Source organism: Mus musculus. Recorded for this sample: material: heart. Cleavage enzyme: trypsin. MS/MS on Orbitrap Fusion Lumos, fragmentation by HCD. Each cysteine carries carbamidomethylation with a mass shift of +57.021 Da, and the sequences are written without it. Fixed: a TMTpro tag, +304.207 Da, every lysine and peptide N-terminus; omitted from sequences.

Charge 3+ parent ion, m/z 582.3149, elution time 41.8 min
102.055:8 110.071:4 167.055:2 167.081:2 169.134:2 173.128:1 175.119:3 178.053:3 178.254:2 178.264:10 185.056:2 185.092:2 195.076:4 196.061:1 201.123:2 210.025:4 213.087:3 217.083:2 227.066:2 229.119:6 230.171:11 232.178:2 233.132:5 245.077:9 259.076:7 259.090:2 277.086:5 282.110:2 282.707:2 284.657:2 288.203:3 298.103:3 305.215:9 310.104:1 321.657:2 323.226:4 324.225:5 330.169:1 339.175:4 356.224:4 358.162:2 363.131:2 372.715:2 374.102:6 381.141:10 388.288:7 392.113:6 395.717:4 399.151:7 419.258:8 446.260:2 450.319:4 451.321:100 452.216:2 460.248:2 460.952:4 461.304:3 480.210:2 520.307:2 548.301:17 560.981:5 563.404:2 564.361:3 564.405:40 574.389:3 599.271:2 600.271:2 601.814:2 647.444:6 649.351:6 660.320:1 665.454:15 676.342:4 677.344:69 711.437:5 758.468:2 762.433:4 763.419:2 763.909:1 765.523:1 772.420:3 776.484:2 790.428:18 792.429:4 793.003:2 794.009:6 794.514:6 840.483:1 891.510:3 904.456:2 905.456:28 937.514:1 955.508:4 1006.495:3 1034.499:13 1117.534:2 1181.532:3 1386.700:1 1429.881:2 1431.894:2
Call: NEEIDEM[+15.9949]IK [confident]
Theoretical neutral mass: 1743.9210 Da; Mass error: +1.1 ppm; Explained intensity: 67%; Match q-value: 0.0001; Order taken from the database: none
Fragment assignments: 102.055: E immonium, 201.123: ID-CO internal, 217.083: DE-CO internal, 227.066: DE-H2O internal, 229.119: ID internal, 245.077: DE internal, 259.076: EM[+15.9949]-H2O internal, 277.086: EM[+15.9949] internal, 282.707: y(2)++, 305.215: intact tag, 324.225: y(3)-CH4SO++, 356.224: y(3)++, 358.162: EID internal, 374.102: DEM[+15.9949]-H2O internal, 392.113: DEM[+15.9949] internal, 419.258: b(1), 451.321: y(1), 520.307: a(2), 548.301: b(2), 560.981: parent-CH4SO+++, 564.405: y(2), 647.444: y(3)-CH4SO, 649.351: a(3), 660.320: b(3)-NH3, 677.344: b(3), 711.437: y(3), 762.433: a(4), 772.420: b(4)-H2O, 776.484: y(4)-CH4SO, 790.428: b(4), 840.483: y(4), 891.510: y(5)-CH4SO, 905.456: b(5), 955.508: y(5), 1034.499: b(6), 1117.534: b(7)-CH4SO, 1181.532: b(7)